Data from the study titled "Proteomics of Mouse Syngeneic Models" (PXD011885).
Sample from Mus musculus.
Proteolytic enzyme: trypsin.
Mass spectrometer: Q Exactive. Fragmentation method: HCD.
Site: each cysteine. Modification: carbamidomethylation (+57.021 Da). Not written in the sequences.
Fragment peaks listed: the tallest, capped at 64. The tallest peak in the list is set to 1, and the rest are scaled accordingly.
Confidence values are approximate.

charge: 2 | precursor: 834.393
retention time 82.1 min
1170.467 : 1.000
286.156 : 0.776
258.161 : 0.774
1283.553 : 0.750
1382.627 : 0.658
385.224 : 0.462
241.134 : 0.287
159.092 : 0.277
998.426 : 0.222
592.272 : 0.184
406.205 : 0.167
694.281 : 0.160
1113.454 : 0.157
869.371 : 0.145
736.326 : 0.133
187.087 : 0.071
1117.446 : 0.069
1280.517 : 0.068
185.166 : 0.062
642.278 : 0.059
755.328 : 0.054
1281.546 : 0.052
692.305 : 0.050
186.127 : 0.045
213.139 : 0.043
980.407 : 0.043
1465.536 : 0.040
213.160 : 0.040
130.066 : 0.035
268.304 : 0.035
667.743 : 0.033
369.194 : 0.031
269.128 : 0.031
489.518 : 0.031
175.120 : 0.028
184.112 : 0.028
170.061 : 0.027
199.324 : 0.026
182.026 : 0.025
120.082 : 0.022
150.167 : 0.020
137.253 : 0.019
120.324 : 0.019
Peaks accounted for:
175.120,y1 +R
406.205,y4 +GSS
592.272,y6 +GE
755.328,y7 +Y
869.371,y8 +N
998.426,y9 +E
1113.454,y10 +D
1170.467,y11 +G
1283.553,y12 +I
642.278,y12^2
1382.627,y13 +V
286.156,b2 +WV
385.224,b3 +V
980.407,y9-H2O
258.161,a2
185.166,VI-CO internal
213.160,VI internal
159.092,immonium W
Matches:
- WVVIGDENYGEGSSR	99%
Modified residues: none
Elemental formula: C72H106N20O26
Backbone bonds with an ion: 10 of 14
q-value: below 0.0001
Stretches of unproven order: W1-V2, G10-E11, G12-S14